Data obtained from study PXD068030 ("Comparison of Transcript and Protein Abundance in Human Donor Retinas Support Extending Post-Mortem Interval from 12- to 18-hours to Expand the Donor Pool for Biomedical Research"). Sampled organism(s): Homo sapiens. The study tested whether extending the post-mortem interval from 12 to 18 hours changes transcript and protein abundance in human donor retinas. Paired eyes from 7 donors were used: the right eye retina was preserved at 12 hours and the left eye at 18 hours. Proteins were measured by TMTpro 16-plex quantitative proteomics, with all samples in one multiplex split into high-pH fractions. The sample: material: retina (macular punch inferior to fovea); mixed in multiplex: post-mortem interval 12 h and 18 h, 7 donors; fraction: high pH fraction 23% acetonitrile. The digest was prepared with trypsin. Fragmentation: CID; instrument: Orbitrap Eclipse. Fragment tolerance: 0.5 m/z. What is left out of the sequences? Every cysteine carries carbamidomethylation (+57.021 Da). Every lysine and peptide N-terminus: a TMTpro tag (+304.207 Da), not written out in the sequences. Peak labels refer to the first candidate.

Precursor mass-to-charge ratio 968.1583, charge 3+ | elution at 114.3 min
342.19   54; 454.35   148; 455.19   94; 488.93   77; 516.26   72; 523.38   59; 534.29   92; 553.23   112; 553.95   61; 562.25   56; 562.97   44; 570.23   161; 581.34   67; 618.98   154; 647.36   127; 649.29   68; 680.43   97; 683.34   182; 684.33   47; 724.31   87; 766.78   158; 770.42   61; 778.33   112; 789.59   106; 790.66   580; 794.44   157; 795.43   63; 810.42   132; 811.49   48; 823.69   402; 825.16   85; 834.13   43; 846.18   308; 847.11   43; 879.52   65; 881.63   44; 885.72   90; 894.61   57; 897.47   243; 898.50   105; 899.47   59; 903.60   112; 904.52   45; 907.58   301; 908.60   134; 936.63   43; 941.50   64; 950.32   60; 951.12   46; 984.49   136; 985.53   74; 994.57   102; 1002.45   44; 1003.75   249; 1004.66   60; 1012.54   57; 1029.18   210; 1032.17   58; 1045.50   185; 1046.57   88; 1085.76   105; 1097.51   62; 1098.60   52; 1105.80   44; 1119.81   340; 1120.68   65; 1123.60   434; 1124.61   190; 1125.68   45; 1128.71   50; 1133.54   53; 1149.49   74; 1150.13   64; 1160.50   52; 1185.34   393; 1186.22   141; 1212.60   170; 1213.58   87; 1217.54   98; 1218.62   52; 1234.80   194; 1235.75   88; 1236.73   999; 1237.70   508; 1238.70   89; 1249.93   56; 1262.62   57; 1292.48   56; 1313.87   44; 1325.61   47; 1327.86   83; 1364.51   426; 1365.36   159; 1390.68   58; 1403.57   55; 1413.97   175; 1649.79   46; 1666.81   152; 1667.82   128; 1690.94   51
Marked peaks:
454.35 → b5^2
516.26 → y4-H2O
534.29 → y4
581.34 → b2
618.98 → b8^2
647.36 → y5
680.43 → b3
789.59 → b11^2
794.44 → b4
795.43 → b4 iso1
810.42 → y6
811.49 → y6 iso1
825.16 → y14-H2O^2
834.13 → y14^2
846.18 → b12^2
894.61 → b13-H2O^2
897.47 → y7
898.50 → y7 iso1
903.60 → b13^2
907.58 → b5
908.60 → b5 iso1
984.49 → y8
985.53 → y8 iso1
994.57 → b6
1003.75 → b15^2
1097.51 → y9
1098.60 → y9 iso1
1119.81 → b17-H2O^2
1123.60 → b7
1124.61 → b7 iso1
1128.71 → b17^2
1185.34 → b18^2
1212.60 → y10
1213.58 → y10 iso1
1236.73 → b8
1237.70 → b8 iso1
1325.61 → y11
1364.51 → b21^2
1649.79 → y14-NH3
1666.81 → y14
1667.82 → y14 iso1
1690.94 → b12
Likeliest peptide: FEVNISELPDEIDISSYIEQ(+0.98)TR (prob. 85%)
Error: +2.6 ppm
Intensity explained: 57%
Protein's organism: Homo sapiens
Precursor neutral mass: 2901.453 Da